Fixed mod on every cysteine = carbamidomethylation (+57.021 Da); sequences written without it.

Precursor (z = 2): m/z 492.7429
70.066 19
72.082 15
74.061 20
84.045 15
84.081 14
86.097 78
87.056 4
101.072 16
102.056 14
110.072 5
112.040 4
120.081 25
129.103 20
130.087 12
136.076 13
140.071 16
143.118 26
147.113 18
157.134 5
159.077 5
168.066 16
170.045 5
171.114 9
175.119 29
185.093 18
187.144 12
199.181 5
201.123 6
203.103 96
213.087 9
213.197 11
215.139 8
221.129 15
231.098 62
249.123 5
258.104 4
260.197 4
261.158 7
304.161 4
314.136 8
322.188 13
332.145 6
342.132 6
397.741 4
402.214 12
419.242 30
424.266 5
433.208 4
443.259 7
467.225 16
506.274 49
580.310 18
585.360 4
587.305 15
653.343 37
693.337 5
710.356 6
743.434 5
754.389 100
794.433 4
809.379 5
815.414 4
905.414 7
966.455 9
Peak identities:
175.119: y1 +R
322.188: y2 +F
419.242: y3 +P
506.274: y4 +S
653.343: y5 +F
754.389: y6 +T
231.098: b2 +TE
332.145: b3 +T
402.214: y3-NH3
213.087: b2-H2O
314.136: b3-H2O
74.061: a1
203.103: a2
185.093: SP internal
221.129: TF-CO internal
249.123: TF internal
433.208: TFSP internal
70.066: imm. P
84.045: imm. E-H2O
102.056: imm. E
120.081: imm. F
Candidates, best first:
1. TETFSPFR [firm, 99%]
Molecular formula: C45H65N11O14; Theoretical neutral mass: 983.4712 Da; Precursor mass error: +0.0 ppm; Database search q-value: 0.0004; Protein: DNA sliding clamp PCNA (SMACR_04881, A0A8S8ZZH9); Organism: Sordaria macrospora; Observed mass: 983.471 Da; Residues the ladder does not order: T1-E2

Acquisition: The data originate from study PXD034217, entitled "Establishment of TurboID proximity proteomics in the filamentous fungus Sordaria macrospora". Species sampled: Sordaria macrospora. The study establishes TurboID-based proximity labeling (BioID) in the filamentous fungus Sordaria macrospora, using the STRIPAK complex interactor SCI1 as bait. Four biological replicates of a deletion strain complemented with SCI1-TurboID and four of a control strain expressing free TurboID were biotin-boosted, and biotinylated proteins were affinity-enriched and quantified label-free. The sample: material: mycelium; medium: Sordaria Westergaard's medium with 50 nM biotin and 40 mg/L arginine; time: 4 days growth; treatment: biotin boost 10 µM, 30 min; extract: biotin affinity purification (Strep-Tactin). Protease for the digest: trypsin. Which instrument? Q Exactive HF. Where isotope peaks gave a fragment's charge, it was converted to its singly charged m/z.